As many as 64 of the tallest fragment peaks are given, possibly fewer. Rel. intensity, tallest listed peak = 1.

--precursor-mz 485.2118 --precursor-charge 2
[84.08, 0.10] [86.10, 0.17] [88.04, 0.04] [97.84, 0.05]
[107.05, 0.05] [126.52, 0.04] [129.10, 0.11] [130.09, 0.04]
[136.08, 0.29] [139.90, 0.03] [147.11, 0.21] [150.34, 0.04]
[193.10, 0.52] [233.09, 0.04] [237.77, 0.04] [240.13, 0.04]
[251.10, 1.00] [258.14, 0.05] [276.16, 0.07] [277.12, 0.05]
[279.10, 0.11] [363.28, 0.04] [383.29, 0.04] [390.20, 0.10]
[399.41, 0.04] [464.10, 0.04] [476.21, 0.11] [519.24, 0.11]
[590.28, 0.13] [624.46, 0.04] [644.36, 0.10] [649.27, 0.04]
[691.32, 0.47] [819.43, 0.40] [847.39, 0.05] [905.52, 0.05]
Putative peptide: DYTAENEK
Posterior probability: 99%
Calculated mass: 968.4087 Da | Precursor error: +0.4 ppm | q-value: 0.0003 | From protein: Peptidyl-prolyl cis-trans isomerase (SAMN05444388_102578, A0A1M5JKE0) | Location: 26-33
Peaks accounted for: 251.10 a2; 691.32 y6; 136.08 imm Y; 147.11 y1; 590.28 y5; 519.24 y4; 129.10 y1-18; 279.10 b2; 476.21 prec-18^2; 84.08 imm K-17; 390.20 y3; 276.16 y2; 258.14 y2-18; 88.04 a1; 130.09 y1-17

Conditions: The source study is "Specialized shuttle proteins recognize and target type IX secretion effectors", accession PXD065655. Organism(s): Flavobacterium johnsoniae. The peptides result from digestion with trypsin. MS/MS acquired on Q Exactive Plus. Fragments with a clear isotope pattern were recalculated as singly charged ions.